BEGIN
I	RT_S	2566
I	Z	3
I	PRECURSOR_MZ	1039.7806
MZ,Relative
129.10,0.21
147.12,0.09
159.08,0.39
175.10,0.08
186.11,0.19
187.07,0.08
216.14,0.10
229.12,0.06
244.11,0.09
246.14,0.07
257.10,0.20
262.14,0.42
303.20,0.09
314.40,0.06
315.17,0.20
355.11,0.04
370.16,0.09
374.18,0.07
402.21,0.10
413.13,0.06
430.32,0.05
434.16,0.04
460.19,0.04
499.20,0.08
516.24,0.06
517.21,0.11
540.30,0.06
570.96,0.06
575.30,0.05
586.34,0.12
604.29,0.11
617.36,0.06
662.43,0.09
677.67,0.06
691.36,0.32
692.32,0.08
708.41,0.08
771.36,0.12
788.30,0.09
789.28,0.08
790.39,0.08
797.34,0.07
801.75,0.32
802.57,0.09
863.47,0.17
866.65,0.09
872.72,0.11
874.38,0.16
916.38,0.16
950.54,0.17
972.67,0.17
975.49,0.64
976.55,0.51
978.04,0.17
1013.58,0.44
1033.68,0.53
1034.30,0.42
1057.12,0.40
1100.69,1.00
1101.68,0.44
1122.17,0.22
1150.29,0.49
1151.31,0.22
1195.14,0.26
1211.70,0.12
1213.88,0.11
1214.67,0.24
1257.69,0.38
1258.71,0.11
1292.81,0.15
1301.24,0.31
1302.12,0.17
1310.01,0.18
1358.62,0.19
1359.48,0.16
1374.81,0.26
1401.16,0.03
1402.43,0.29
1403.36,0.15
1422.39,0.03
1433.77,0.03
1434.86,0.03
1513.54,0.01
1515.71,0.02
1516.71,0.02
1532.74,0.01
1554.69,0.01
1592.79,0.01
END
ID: AGWSDSSQVSSPERDSETFNSGDSGLGDSR
Posterior probability: 99%
Modifications: none
Molecular formula: C125H189N39O55
Calculated monoisotopic mass: 3116.3191 Da
Precursor mass error: +0.3 ppm
Intensity explained: 48%
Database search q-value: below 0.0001
Marked peaks: y1 +R (175.10) | y2 +S (262.14) | y4 +GD (434.16) | y7 +SGL (691.36) | y9 +GD (863.47) | y10 +S (950.54) | y12 +FN (1211.70) | y19²⁺ (1013.58) | y20²⁺ +S (1057.12) | y21²⁺ +S (1100.69) | y22²⁺ +V (1150.29) | y25²⁺ +SSQ (1301.24) | y26²⁺ +D (1358.62) | y27²⁺ +S (1402.43) | b2 +AG (129.10) | b3 +W (315.17) | b4 +S (402.21) | b5 +D (517.21) | y2-H2O (244.11) | y8-H2O (788.30) | b5-H2O (499.20) | a4 (374.18) | y6-H2O or b6-H2O (586.34) | y6 or b6 (604.29) | b23²⁺ or y23²⁺ (1213.88) | y24²⁺ or b24²⁺ (1257.69) | p-H2O³⁺ (1033.68) | imm(W) (159.08) | y7 iso1 (692.32)

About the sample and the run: Taxon: Mus musculus. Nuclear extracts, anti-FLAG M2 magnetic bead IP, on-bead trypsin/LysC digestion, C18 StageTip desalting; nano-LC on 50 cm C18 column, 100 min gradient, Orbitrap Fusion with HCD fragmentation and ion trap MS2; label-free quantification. Recorded for this sample: strain: TX1072 female embryonic stem cell line or derived clone; material: embryonic stem cell nuclear extract; extract: anti-FLAG immunoprecipitation, on-bead digest. For digestion, trypsin was used. Recorded with HCD fragmentation (instrument: Orbitrap Fusion). Fragment m/z values are accurate only to about 0.5.